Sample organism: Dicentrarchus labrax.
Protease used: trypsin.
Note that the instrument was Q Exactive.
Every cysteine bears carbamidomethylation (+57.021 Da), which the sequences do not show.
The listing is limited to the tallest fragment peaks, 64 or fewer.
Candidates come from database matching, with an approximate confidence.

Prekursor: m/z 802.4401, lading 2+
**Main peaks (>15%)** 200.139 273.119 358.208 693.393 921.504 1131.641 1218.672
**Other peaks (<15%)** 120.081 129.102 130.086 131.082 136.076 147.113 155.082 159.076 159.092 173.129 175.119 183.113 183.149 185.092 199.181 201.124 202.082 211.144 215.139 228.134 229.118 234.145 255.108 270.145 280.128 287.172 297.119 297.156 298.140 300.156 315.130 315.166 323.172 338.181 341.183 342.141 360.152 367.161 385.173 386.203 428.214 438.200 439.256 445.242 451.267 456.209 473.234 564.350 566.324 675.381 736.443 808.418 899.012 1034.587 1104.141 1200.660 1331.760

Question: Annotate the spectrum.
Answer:
mz,ion
175.119,y1 +R
338.181,y2 +Y
451.267,y3 +L
564.350,y4 +L
693.393,y5 +E
808.418,y6 +D
921.504,y7 +L
1034.587,y8 +I
1131.641,y9 +P
566.324,y9++
1218.672,y10 +S
1331.760,y11 +I
159.076,b2 +AS
273.119,b3 +N
386.203,b4 +I
473.234,b5 +S
675.381,y5-H2O
1200.660,y10-H2O
255.108,b3-H2O
456.209,b5-NH3
131.082,a2
358.208,a4
445.242,a5
173.129,IS-CO internal
183.113,IS-H2O internal
183.149,PI-CO internal
185.092,SP internal
200.139,NI-CO internal
201.124,IS internal
202.082,SN internal
211.144,PI internal
228.134,NI internal
229.118,LD internal
297.156,SNI-H2O internal
315.166,SNI internal
439.256,PILD internal
136.076,immonium Y

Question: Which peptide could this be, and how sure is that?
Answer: ASNISPILDELLYR
Assignment confidence: very high, 99%

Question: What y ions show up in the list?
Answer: y1, y2, y3, y4, y5, y6, y7, y8, y9, y10 and y11.